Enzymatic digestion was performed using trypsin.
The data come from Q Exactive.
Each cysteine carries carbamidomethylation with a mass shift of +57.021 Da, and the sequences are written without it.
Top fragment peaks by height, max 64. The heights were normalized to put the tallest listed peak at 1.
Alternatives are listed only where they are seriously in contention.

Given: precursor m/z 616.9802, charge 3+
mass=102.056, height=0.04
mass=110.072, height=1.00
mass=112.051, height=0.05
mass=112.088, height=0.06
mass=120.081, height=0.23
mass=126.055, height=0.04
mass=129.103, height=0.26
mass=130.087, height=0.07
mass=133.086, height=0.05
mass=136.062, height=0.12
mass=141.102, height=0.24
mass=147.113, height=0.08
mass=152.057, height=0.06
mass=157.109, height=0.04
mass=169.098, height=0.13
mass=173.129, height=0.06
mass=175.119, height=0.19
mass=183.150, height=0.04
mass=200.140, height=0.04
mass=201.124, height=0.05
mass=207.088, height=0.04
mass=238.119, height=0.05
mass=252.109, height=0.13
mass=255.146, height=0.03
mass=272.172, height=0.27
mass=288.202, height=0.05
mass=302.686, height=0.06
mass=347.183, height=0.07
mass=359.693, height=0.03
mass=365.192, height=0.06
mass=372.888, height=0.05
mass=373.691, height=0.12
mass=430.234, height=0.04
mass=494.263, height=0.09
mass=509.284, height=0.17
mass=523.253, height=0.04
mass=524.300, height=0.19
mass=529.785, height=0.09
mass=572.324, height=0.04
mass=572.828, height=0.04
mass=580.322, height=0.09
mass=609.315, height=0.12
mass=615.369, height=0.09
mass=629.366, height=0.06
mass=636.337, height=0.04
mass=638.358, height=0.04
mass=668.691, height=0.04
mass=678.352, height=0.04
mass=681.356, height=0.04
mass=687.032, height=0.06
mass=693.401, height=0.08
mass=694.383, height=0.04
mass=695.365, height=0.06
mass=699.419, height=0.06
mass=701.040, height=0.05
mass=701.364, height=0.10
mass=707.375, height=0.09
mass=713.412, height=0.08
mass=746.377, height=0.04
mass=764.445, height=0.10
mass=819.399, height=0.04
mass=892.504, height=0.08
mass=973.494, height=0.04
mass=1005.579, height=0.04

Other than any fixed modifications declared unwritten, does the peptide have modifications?
Yes - phosphorylation on S14.

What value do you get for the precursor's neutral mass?
1847.919 Da [(m/z − 1.00728) × 3].

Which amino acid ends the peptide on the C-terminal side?
Arginine, i.e. R.

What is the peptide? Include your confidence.
HNLPFHLQALAPAS(+79.97)PR, probability 0.99

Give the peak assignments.
y1 175.119, y2 272.172, b2 252.109, b3 365.192, b5 609.315, b6 746.377, b6 2+ 373.691, b7 2+ 430.234, b8 2+ 494.263, b9 2+ 529.785, y1-H2O 157.109, y2-NH3 255.146, y5-H3PO4 509.284, y6-H3PO4 580.322, y7-H3PO4 693.401, y8-H3PO4 764.445, y9-H3PO4 892.504, y10-H3PO4 1005.579, b3-H2O 347.183, internal-AP-CO 141.102, internal-AP 169.098, imm. H 110.072, imm. R-NH3 112.088, imm. F 120.081

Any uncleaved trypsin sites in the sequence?
No missed cleavages.

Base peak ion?
The peak at m/z 110.072 is assigned to imm. H, which represents the immonium ion of histidine.

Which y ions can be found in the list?
y1 and y2.